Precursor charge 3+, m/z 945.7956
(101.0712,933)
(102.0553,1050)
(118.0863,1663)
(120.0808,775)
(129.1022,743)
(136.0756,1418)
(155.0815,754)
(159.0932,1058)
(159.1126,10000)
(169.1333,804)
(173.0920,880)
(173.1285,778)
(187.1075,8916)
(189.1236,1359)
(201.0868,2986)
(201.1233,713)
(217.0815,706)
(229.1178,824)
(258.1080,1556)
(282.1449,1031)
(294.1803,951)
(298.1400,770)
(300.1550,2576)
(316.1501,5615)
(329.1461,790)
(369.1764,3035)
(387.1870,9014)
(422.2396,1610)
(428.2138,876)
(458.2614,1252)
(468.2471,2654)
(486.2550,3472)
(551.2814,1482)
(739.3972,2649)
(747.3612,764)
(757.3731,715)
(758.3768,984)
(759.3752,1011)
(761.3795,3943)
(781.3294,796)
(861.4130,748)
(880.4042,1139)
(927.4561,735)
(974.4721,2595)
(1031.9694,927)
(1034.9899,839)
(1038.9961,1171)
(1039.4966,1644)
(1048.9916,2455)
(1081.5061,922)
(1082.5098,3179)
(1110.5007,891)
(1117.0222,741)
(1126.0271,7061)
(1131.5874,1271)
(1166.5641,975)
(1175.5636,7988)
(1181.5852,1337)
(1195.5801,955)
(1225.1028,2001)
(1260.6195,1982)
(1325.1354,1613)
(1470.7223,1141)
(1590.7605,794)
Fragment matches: Imm-Q at 101.07 | Imm-E at 102.06 | y1 at 118.09 | Imm-Y at 136.08 | a2 at 159.11 | int. EA-CO at 173.09 | b2 at 187.11 | y2 at 189.12 | int. EA at 201.09 | int. VE-CO at 201.12 | int. SE at 217.08 | int. VE at 229.12 | int. QE at 258.11 | int. PPV at 294.18 | b3-H2O at 298.14 | y3-H2O at 300.16 | b3 at 316.15 | int. QEA at 329.15 | b4-H2O at 369.18 | b4 at 387.19 | int. PPVQ at 422.24 | y4-H2O at 428.21 | a5 at 458.26 | b5-H2O at 468.25 | b5 at 486.26 | int. PPVQE at 551.28 | y7 at 739.40 | b15(2+) at 761.38 | y18(2+) at 974.47 | y19(2+) at 1039.00 | y19(2+) 13C at 1039.50 | b20(2+) at 1048.99 | y20(2+) at 1082.51 | y21-H2O(2+) at 1117.02 | y21(2+) at 1126.03 | y22-H2O(2+) at 1166.56 | y22(2+) at 1175.56 | b23(2+) at 1195.58 | y23(2+) at 1225.10 | y24(2+) at 1260.62 | y25(2+) at 1325.14 | y13 at 1470.72
Rank 1: SVEAVVSSEGAVIDRPEGYEPPVQEAV and a sodium ion in place of a proton (+21.982 Da), position not fixed by the fragments
Estimated probability: 0.90
Lower-ranked matches: nothing close
From protein: Small ribosomal subunit protein eS1 (RpS3A, P55830)
Residues: 242-268

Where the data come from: Sample species: Drosophila melanogaster. Digestion of the proteins employed trypsin. Acquired on Q Exactive with HCD.